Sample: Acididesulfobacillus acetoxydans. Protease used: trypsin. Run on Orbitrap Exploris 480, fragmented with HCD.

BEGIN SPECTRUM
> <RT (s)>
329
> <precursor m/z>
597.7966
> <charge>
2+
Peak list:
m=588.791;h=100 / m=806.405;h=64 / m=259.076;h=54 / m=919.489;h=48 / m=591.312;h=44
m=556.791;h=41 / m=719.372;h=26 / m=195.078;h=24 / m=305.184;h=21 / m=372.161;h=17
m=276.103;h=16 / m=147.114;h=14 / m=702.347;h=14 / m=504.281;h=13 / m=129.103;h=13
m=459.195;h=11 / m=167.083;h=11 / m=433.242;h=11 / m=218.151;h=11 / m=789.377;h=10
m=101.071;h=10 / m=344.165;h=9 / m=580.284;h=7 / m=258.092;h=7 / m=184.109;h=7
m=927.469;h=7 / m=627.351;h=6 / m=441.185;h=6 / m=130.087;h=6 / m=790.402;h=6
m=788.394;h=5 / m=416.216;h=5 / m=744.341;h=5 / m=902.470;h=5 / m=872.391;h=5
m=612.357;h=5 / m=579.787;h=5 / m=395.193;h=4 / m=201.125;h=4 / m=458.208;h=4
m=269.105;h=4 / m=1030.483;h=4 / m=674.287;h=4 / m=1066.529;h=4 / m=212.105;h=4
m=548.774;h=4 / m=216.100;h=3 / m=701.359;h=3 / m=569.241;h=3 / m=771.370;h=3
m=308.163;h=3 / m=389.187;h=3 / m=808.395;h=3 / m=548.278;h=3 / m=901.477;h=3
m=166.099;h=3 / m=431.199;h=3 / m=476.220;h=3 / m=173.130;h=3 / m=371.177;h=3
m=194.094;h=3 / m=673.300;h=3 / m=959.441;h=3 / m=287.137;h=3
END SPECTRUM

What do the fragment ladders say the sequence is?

Precursor record: m/z 597.7966 | charge 2+ | neutral mass 1193.579 Da.

In the y series, reading runs from the C-terminus and begins at water plus a proton (19.018):
y1 147.114: +128.096 = K
y2 218.151: +71.037 = A
y3 305.184: +87.033 = S
y4 433.242: +128.058 = Q
y5 504.281: +71.039 = A
y6 591.312: +87.031 = S
y7 719.372: +128.060 = Q
y8 806.405: +87.033 = S
y9 919.489: +113.084 = L/I
y10 1066.529: +147.040 = M(+15.99)
Gap between the last y ion and the whole peptide (MH+): 128.06 = Q

Reading from the N-terminal end, the b series starts at a proton (1.007):
b2 276.103: +275.096 = tentatively M(+15.99) + Q, order unknown
b3 389.187: +113.084 = L/I
b4 476.220: +87.033 = S

The peptide matched here is QM[Oxidation]LSQSAQSAK; its mass is calculated as 1193.571 Da. Telling L from I takes more than these masses.

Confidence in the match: near certain
Peak assignments: 147.114 (y1); 218.151 (y2); 305.184 (y3); 433.242 (y4); 504.281 (y5); 591.312 (y6); 719.372 (y7); 806.405 (y8); 919.489 (y9); 1066.529 (y10); 276.103 (b2); 389.187 (b3); 476.220 (b4); 129.103 (y1-H2O); 130.087 (y1-NH3); 201.125 (y2-NH3); 416.216 (y4-NH3); 701.359 (y7-H2O); 702.347 (y7-NH3); 788.394 (y8-H2O); 789.377 (y8-NH3); 395.193 (y8-NH3++); 901.477 (y9-H2O); 902.470 (y9-NH3); 212.105 (b2-CH4SO); 258.092 (b2-H2O); 259.076 (b2-NH3); 371.177 (b3-H2O); 372.161 (b3-NH3); 458.208 (b4-H2O); 459.195 (b4-NH3); 673.300 (b6-H2O); 674.287 (b6-NH3); 744.341 (b7-H2O); 872.391 (b8-H2O); 101.071 (a1); 588.791 (p-H2O++); 216.100 (int. SQ); 287.137 (int. QSA)